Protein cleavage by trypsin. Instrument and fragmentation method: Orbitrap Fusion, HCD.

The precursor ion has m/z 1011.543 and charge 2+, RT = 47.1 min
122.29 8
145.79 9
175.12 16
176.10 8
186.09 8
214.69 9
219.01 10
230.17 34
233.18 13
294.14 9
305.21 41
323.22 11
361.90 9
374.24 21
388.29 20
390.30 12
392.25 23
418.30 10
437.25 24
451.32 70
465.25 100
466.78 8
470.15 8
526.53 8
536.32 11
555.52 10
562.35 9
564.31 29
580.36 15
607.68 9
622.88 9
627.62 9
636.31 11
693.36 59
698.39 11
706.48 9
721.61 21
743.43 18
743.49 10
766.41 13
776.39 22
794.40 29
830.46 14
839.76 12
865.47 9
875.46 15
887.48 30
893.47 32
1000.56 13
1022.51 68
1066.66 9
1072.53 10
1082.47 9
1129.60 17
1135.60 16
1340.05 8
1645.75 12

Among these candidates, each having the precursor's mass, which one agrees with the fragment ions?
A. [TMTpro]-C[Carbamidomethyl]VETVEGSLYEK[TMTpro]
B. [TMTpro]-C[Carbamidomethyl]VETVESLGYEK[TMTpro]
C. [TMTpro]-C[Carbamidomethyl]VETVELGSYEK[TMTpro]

C

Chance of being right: 0.99
Assigned peaks: y1 at 451.32 | y2 at 580.36 | y3 at 743.43 | y4 at 830.46 | y5 at 887.48 | y6 at 1000.56 | y7 at 1129.60 | b1 at 465.25 | b2 at 564.31 | b3 at 693.36 | b4 at 794.40 | b5 at 893.47 | b6 at 1022.51 | b7 at 1135.60 | y2-H2O at 562.35 | b4-H2O at 776.39 | b5-H2O at 875.46 | a1 at 437.25 | a2 at 536.32 | a4 at 766.41 | a5 at 865.47 | intact tag at 305.21